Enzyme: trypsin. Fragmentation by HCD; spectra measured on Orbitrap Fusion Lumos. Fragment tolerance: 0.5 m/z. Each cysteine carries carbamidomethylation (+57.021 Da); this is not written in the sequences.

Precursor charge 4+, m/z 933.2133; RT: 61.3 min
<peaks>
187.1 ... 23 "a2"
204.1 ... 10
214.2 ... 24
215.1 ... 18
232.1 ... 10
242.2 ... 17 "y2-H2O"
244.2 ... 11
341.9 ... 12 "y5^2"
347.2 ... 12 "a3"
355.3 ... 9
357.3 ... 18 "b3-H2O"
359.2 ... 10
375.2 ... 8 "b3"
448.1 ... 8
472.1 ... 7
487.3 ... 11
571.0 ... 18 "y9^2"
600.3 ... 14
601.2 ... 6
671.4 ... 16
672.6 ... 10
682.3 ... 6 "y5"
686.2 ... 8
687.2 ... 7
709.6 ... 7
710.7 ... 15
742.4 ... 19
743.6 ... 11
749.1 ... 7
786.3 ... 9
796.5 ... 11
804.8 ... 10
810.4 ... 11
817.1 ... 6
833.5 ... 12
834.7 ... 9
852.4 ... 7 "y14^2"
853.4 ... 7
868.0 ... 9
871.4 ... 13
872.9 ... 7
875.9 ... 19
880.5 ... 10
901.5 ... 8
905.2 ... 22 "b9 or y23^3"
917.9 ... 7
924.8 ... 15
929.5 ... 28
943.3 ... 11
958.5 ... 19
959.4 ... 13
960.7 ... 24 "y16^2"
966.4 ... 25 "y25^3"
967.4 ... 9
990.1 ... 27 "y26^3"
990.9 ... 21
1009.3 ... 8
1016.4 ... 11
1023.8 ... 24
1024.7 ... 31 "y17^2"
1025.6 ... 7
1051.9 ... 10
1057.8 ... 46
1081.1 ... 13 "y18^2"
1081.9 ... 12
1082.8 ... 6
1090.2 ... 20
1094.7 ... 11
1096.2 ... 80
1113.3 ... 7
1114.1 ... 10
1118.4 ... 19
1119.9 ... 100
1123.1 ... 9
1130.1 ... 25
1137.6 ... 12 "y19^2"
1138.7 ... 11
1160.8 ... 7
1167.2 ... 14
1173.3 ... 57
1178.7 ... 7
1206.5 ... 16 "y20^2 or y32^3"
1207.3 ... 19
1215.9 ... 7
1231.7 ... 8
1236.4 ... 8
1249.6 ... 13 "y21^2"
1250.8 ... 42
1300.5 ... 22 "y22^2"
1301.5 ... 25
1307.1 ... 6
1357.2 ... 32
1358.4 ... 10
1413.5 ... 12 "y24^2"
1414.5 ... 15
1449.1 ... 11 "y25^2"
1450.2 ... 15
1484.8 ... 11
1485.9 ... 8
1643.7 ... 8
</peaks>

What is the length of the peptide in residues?
33 residues long.

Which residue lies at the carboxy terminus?
The residue is lysine (K).

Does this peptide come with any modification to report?
Nope.

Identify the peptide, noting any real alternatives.
LTCADTTAALLTSHLLQSEIGDYDETLDREHLK [almost certain, 99%]

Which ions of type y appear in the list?
y5, y9, y14, y16, y17, y18, y19, y21, y22, y24, y25 and y26.

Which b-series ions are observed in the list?
b3.

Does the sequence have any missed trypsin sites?
1 left uncut: after R29.